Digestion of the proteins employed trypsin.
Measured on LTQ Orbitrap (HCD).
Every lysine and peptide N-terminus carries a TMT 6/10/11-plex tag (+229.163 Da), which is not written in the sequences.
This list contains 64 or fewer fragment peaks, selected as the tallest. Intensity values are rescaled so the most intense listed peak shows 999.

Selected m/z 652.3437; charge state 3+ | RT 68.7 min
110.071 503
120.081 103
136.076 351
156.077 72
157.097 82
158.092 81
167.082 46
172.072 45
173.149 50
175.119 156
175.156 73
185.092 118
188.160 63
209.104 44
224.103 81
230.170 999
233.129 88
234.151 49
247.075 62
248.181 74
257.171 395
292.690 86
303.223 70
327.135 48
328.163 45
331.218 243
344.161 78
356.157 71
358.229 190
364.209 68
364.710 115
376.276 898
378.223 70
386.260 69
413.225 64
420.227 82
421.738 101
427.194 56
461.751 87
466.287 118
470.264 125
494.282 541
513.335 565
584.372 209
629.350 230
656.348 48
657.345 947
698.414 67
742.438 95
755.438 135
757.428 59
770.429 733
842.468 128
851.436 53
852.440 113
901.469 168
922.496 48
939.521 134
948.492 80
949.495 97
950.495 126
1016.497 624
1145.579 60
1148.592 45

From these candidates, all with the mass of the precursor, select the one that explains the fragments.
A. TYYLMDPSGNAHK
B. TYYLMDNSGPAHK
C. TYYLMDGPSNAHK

Answer: A

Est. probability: 99%
Peak assignments: 376.276 is y1 | 513.335 is y2 | 257.171 is y2(2+) | 584.372 is y3 | 292.690 is y3(2+) | 698.414 is y4 | 755.438 is y5 | 378.223 is y5(2+) | 842.468 is y6 | 421.738 is y6(2+) | 939.521 is y7 | 470.264 is y7(2+) | 331.218 is b1 | 494.282 is b2 | 657.345 is b3 | 770.429 is b4 | 901.469 is b5 | 1016.497 is b6 | 413.225 is y6-NH3(2+) | 922.496 is y7-NH3 | 461.751 is y7-NH3(2+) | 303.223 is a1 | 466.287 is a2 | 629.350 is a3 | 742.438 is a4 | 157.097 is PS-CO internal | 167.082 is PS-H2O internal | 172.072 is GN internal | 185.092 is PS internal | 209.104 is AH internal | 247.075 is MD internal | 327.135 is YY internal | 356.157 is PSGN internal | 427.194 is PSGNA internal | 110.071 is immonium H | 136.076 is immonium Y | 230.170 is intact tag